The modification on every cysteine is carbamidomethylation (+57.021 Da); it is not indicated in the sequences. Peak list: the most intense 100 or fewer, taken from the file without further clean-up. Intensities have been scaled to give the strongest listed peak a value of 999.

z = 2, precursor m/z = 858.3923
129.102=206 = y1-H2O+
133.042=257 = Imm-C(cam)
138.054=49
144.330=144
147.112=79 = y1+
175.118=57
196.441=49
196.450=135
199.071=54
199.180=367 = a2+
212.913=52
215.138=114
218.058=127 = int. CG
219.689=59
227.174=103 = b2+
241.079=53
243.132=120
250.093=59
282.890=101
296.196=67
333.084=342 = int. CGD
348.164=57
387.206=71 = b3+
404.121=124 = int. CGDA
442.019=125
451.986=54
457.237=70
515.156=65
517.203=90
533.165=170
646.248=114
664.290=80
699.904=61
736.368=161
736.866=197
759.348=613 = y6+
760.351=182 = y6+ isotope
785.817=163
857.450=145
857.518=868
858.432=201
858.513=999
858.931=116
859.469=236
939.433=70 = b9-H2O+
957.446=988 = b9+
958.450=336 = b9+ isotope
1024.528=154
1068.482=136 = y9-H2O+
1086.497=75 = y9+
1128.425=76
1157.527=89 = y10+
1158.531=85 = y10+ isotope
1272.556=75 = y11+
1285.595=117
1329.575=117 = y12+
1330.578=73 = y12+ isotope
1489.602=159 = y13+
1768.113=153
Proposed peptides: {"LICGDAEPTPEQEEK": 0.99}
PTMs: only the fixed ones
Molecular formula: C71H114N18O29S
Calculated monoisotopic mass: 1714.7720 Da
Precursor mass error: -1.1 ppm
Bonds covered: 7 of 14
Protein match: E3 ubiquitin-protein ligase MYCBP2 (MYCBP2, A0A671UVU0)
Protein positions: 3826-3840
Stretches of unproven order: E7-T9, P10-E14

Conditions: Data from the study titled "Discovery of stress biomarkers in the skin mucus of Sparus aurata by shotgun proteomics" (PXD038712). Material from Sparus aurata was analysed. Proteolysis: trypsin. Which instrument? Q Exactive.